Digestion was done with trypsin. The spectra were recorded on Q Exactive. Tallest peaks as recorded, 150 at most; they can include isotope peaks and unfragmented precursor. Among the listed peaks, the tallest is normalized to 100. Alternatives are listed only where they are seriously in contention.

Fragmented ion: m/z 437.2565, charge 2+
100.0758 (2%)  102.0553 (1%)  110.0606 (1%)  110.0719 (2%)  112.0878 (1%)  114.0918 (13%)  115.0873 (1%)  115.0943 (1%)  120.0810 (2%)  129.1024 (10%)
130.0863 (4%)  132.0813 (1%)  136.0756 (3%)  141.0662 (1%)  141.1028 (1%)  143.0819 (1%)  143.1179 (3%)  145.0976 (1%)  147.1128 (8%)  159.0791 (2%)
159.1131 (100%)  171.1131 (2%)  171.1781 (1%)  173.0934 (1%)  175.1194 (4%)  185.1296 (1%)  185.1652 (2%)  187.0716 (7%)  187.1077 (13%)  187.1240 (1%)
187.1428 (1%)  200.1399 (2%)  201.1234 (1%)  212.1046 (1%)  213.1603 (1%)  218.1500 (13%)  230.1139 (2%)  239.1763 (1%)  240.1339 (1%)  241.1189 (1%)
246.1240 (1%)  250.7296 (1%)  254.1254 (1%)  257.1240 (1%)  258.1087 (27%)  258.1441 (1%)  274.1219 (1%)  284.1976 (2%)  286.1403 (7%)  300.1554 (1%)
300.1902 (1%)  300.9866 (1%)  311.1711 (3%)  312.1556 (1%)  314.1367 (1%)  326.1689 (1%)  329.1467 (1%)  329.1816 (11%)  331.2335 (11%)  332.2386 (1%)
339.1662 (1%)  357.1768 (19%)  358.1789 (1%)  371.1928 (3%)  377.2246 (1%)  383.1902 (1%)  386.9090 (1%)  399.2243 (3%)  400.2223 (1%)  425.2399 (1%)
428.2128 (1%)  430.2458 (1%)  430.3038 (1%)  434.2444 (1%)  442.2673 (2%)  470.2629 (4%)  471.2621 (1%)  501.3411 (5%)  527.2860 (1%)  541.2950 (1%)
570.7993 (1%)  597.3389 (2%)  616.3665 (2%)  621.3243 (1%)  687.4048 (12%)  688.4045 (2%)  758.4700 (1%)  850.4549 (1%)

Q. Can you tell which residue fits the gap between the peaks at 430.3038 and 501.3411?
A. Observed 71.0373, residue mass 71.0371, matched to alanine (A).

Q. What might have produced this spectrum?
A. {"SVADAVIAK": "firm, 99%"}

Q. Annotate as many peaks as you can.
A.
y1-H2O	129.1024
y1-NH3	130.0863
internal-VA-CO	143.1179
y1	147.1128
a2	159.1131
internal-VA	171.1131
internal-IA	185.1296
internal-VI-CO	185.1652
internal-AD	187.0716
b2	187.1077
y2-H2O	200.1399
y2-NH3	201.1234
internal-VI	213.1603
y2	218.1500
b3-H2O	240.1339
internal-ADA	258.1087
b3	258.1441
internal-AVI	284.1976
internal-VAD	286.1403
y3	331.2335
y3 M+1	332.2386
internal-VADA	357.1768
internal-VADA M+1	358.1789
internal-DAVI	399.2243
y4	430.3038
y5	501.3411
y6	616.3665
y7	687.4048
y7 M+1	688.4045

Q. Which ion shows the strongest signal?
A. The ion a2 gives the peak at m/z 159.1131; it corresponds to the first 2 residues (SV), charge 1+, minus CO.

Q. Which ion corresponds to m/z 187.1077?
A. m/z 187.1077 is due to b2, that is, the first 2 residues (SV), charge 1+.

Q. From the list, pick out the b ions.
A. b2 and b3.

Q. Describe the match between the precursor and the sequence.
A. Referenced to the computed m/z of 437.2556, the error is +2.0 ppm.